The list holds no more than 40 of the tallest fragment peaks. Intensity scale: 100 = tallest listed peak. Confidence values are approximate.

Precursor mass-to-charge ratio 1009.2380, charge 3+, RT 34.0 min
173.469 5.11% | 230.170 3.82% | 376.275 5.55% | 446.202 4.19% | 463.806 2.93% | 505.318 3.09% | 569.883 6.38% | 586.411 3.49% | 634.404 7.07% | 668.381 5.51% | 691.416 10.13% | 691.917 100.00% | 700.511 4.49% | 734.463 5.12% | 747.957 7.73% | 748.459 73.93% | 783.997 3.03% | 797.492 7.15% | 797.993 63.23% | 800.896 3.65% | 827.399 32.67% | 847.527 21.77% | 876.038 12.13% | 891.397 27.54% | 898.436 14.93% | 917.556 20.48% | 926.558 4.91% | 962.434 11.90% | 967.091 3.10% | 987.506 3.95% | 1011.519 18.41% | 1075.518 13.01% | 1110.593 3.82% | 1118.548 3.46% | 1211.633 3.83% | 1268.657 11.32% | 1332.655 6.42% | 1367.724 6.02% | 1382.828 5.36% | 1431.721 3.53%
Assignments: 891.397 is y9, 446.202 is y9^2+, 962.434 is y10, 1075.518 is y11, 1332.655 is y14, 1431.721 is y15, 700.511 is b2, 463.806 is b4^2+, 569.883 is b6^2+, 634.404 is b7^2+, 1382.828 is b8, 691.917 is b8^2+, 748.459 is b9^2+, 797.993 is b10^2+, 847.527 is b11^2+, 876.038 is b12^2+, 926.558 is b13^2+, 827.399 is y9-64, 898.436 is y10-64, 1011.519 is y11-64, 1110.593 is y12-64, 1211.633 is y13-64, 1268.657 is y14-64, 1367.724 is y15-64, 917.556 is b13-18^2+, 967.091 is b14-18^2+, 230.170 is intact tag
Candidate sequences:
- [TMT6plex]-IK[TMT6plex]PELVEDIVVGTVLAPGGGATEM[Oxidation]R (98%)
Elemental formula: C128[13C]8H231N31[15N]2O41S | Calculated mass: 3024.6935 Da | Precursor mass error: -0.4 ppm | Matched intensity: 88% | Bond coverage: 13 of 24 | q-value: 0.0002 | Protein: acetyl-CoA C-acyltransferase (CTHT_0042470, G0SAJ1) | Order not shown by the fragments: I1-K2, P3-E4, L5-V6, P17-R25

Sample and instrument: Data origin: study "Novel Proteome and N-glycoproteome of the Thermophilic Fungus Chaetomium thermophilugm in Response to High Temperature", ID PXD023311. Organism: Thermochaetoides thermophila. Experimental condition: strain: CGMCC 3.17990; material: mycelium; medium: CCM medium; time: 3 days growth; temperature: 30, 50 and 55 °C mixed in one TMT set; fraction: 9. The sample was digested using trypsin. Spectra were acquired by HCD fragmentation; the instrument was Q Exactive Plus.